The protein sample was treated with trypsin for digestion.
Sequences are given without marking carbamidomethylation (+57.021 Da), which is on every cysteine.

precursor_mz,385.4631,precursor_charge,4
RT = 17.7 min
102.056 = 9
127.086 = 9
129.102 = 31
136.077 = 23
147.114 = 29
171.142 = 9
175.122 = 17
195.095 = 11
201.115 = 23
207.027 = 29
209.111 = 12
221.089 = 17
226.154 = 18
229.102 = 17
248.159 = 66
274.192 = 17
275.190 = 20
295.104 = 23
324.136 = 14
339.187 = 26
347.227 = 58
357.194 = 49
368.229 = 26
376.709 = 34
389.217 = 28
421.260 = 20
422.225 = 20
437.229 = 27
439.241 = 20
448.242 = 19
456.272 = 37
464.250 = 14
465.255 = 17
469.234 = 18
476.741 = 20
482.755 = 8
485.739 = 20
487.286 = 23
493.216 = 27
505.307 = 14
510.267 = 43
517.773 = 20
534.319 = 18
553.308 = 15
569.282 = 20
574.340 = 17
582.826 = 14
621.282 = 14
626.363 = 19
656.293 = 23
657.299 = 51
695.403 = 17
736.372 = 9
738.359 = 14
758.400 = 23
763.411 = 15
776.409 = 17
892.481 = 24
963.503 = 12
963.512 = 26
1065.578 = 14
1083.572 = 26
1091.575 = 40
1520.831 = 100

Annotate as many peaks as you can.
mz,ion
248.159,y2
347.227,y3
357.194,b3
1091.575,b11
456.272,b4
129.102,y1-18
147.114,y1
1083.572,y11
339.187,b3-18
963.512,b9
892.481,b8
487.286,y5-18
758.400,y8-18
439.241,b4-17
476.741,y10-18^2+
517.773,b10^2+
448.242,y9-18^2+
626.363,b6
226.154,b2
776.409,y8
582.826,y12-18^2+
505.307,y5
1065.578,y11-18
102.056,imm(E)

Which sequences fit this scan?
KPMVLGHEAAGTVTK
Probability correct: 99%

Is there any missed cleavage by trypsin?
Missed sites: 0.

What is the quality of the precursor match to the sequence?
A theoretical m/z of 385.4644 puts the error at -3.5 ppm.

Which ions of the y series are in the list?
y1, y2, y3, y5, y8 and y11.